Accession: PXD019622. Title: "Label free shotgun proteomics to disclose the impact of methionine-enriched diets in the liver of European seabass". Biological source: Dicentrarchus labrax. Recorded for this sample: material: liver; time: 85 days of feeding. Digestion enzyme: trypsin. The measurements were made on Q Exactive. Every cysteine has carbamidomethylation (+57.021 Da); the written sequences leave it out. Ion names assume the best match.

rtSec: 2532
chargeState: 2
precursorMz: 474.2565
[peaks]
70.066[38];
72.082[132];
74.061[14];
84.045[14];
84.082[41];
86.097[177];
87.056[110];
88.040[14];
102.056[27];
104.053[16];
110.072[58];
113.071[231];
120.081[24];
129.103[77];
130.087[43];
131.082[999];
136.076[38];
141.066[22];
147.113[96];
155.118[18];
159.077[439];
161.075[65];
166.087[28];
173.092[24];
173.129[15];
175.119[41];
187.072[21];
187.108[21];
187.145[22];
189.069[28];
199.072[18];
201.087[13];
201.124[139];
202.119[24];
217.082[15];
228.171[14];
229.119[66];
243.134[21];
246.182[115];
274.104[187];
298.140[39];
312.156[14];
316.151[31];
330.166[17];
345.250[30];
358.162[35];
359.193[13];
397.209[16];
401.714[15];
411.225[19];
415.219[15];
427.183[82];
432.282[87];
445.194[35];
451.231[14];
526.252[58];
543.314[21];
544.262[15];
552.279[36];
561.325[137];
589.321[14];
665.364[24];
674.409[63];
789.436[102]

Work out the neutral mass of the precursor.
Mass (neutral) 946.498 Da, computed as (m/z − 1.00728) × 2.

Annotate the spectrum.
72.082 immonium V, 84.045 immonium E-H2O, 84.082 immonium K-NH3, 86.097 immonium L/I, 88.040 immonium D, 102.056 immonium E, 129.103 y1-H2O, 130.087 y1-NH3, 131.082 a2, 141.066 b2-H2O, 147.113 y1, 159.077 b2, 187.072 internal-AD, 187.108 internal-SV, 199.072 internal-ES-H2O, 201.124 internal-DI-CO, 217.082 internal-ES, 228.171 y2-H2O, 229.119 internal-DI, 243.134 internal-IE, 246.182 y2, 274.104 b3, 298.140 internal-ESV-H2O, 312.156 internal-IES-H2O, 316.151 internal-ESV, 330.166 internal-IES, 345.250 y3, 358.162 internal-DIE, 415.219 internal-ESVV, 432.282 y4, 445.194 internal-DIES, 543.314 y5-H2O, 561.325 y5, 674.409 y6, 789.436 y7

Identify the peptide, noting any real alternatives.
1. SADIESVVK	99%

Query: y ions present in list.
y1, y2, y3, y4, y5, y6 and y7.

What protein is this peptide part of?
Multifunctional fusion protein (A0A8P4G655), residues 437 to 445; number of other genes with the same peptide: 5.